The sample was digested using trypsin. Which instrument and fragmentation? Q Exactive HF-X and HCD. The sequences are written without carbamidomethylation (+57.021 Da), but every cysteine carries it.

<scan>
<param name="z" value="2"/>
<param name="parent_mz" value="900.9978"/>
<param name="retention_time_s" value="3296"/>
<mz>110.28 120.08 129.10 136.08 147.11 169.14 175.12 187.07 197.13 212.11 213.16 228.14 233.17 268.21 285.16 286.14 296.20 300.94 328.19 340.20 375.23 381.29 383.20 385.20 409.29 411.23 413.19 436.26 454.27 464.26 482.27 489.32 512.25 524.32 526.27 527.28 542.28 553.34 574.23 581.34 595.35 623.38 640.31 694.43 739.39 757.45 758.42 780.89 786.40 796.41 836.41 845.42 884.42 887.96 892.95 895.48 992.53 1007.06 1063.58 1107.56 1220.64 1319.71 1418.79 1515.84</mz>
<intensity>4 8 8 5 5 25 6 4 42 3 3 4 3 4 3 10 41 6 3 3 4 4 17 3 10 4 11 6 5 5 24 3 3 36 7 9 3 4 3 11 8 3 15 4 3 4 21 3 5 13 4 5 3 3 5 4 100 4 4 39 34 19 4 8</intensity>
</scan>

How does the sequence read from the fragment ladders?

For the precursor at m/z 900.9978 in charge state 2+, the neutral mass is 1799.981 Da.

Reading the y ions from the C-terminus, with water plus a proton (19.018) as the start:
y1 175.12: +156.10 = R
y 512.25: +337.13 = a gap, left open
y 640.31: +128.06 = perhaps Q, or A + G (order unknown)
y 739.39: +99.08 = V
y 796.41: +57.02 = G
y 895.48: +99.07 = V
y 992.53: +97.05 = P
y 1107.56: +115.03 = D
y 1220.64: +113.08 = L/I
y 1319.71: +99.07 = V
y 1418.79: +99.08 = V
y 1515.84: +97.05 = P
Delta mass, final y ion to intact peptide (MH+): 285.15 = perhaps E + R, or V + W (order unknown)

b ladder, read from the N-terminal end, beginning with a proton (1.007):
b 187.07: +186.06 = perhaps W, or A + D, or E + G (order unknown)
b 286.14: +99.07 = V
b 383.20: +97.06 = P
b 482.27: +99.07 = V
b 581.34: +99.07 = V
b 694.43: +113.09 = L/I

Result: [186.06]VPVVLDPVGV[128.06][337.13]R, incomplete where a mass is shown. L = Leu or Ile.

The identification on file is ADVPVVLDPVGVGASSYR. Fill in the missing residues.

- AD: calculated 186.064, observed 186.06
- GA: calculated 128.059, observed 128.06
- SSY: calculated 337.127, observed 337.13
Peptide mass: 1799.942 Da (calculated).

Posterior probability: 0.90
Assignments:
136.08,immonium Y
169.14,VP-CO internal
175.12,y1
187.07,b2
197.13,VP internal
213.16,VL internal
228.14,VGA internal
285.16,GVGA internal
286.14,b3
296.20,VPV internal
328.19,VLD internal
383.20,b4
409.29,PVVL internal
411.23,DVPV internal
454.27,a5
464.26,b5-H2O
482.27,b5
512.25,y4
524.32,PVVLD internal
553.34,a6
581.34,b6
640.31,y6
694.43,b7
739.39,y7
758.42,y15 2+
796.41,y8
895.48,y9
992.53,y10
1107.56,y11
1220.64,y12
1319.71,y13
1418.79,y14
1515.84,y15